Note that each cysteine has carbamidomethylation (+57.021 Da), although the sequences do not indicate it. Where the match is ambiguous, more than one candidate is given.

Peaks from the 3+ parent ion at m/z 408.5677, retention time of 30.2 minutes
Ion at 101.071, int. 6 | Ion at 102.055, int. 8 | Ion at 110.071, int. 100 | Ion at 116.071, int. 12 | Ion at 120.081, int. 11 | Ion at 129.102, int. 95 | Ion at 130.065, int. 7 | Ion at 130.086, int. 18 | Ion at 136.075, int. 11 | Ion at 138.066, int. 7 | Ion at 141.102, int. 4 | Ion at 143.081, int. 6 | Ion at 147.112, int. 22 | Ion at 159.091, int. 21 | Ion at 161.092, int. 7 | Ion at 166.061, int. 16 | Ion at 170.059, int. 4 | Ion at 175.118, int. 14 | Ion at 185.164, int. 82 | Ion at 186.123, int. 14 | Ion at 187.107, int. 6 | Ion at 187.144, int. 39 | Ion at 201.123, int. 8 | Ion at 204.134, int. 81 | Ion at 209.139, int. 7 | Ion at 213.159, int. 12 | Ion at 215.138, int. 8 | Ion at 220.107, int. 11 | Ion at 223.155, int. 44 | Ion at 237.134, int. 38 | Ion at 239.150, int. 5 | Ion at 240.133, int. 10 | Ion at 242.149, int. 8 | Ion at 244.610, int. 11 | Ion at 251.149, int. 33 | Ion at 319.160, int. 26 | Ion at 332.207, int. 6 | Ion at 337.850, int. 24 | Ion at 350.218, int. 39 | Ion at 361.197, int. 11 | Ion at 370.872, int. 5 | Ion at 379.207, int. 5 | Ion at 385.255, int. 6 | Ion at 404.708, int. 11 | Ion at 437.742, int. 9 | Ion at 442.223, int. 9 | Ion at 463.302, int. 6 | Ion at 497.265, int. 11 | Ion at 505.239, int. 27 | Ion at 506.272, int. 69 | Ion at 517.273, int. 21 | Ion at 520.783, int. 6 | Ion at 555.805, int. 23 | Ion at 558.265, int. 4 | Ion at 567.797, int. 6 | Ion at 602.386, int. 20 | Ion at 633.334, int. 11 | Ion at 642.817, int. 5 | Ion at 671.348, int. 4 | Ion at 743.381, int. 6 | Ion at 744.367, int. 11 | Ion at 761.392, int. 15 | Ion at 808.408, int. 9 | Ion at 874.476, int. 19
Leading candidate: LVHIQKWDGK, 99%
Mods: none
Error: -0.8 ppm
Share of listed intensity explained: 75%
Observed mass: 1222.681 Da
Residues whose order the peaks leave open: none
Annotated peaks: 147.112 (y1), 204.134 (y2), 319.160 (y3), 505.239 (y4), 633.334 (y5), 761.392 (y6), 874.476 (y7), 437.742 (y7(2+)), 506.272 (y8(2+)), 337.850 (y8(3+)), 555.805 (y9(2+)), 370.872 (y9(3+)), 213.159 (b2), 350.218 (b3), 463.302 (b4), 129.102 (y1-H2O), 130.086 (y1-NH3), 186.123 (y2-H2O), 187.107 (y2-NH3), 244.610 (y4-NH3(2+)), 743.381 (y6-H2O), 744.367 (y6-NH3), 497.265 (y8-H2O(2+)), 332.207 (b3-H2O), 185.164 (a2), 209.139 (internal VH-CO), 223.155 (internal HI-CO), 237.134 (internal VH), 242.149 (internal IQ), 251.149 (internal HI), 379.207 (internal HIQ), 558.265 (internal QKWD), 101.071 (Imm-Q), 110.071 (Imm-H), 159.091 (Imm-W)

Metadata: The origin of the sample is Homo sapiens. Sample details: method: strong cation exchange fractionation; extract: strong cation exchange peptide fraction; fraction: SCX fraction X. Enzyme used for proteolysis: trypsin. Fragmentation was carried out by HCD.